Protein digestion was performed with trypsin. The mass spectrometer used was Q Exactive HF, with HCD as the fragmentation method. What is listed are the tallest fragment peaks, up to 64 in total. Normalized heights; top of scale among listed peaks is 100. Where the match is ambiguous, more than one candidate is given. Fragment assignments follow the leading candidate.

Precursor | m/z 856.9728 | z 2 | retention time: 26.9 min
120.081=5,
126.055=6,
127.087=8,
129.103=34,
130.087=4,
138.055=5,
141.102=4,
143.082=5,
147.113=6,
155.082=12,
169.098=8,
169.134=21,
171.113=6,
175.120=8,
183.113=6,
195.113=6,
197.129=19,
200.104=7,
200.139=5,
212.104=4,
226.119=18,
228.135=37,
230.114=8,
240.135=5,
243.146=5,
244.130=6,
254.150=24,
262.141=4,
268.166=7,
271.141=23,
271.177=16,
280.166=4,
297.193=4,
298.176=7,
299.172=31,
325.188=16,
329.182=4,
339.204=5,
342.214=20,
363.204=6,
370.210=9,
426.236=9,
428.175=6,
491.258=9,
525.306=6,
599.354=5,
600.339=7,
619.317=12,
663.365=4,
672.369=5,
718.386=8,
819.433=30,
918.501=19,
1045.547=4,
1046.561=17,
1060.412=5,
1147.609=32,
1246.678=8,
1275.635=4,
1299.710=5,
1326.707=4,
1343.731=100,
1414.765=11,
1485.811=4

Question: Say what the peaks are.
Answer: 175.120 -> y1, 491.258 -> y4, 619.317 -> y5, 718.386 -> y6, 819.433 -> y7, 918.501 -> y8, 1046.561 -> y9, 1147.609 -> y10, 1246.678 -> y11, 1343.731 -> y12, 672.369 -> y12(2+), 1414.765 -> y13, 1485.811 -> y14, 228.135 -> b3, 299.172 -> b4, 370.210 -> b5, 1326.707 -> y12-NH3, 663.365 -> y12-H2O(2+), 200.139 -> a3, 271.177 -> a4, 342.214 -> a5, 141.102 -> int(AP-CO), 143.082 -> int(AA), 169.098 -> int(AP), 169.134 -> int(PV-CO), 171.113 -> int(VA), 197.129 -> int(PV), 212.104 -> int(TQ-H2O), 230.114 -> int(TQ), 240.135 -> int(AAP), 268.166 -> int(APV), 280.166 -> int(PVT-H2O), 298.176 -> int(PVT), 329.182 -> int(VTQ), 339.204 -> int(VAAP), 426.236 -> int(PVTQ), 525.306 -> int(PVTQV)

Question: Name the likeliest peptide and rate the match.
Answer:
1) AGVAAPVTQVTVQSTQR (99%)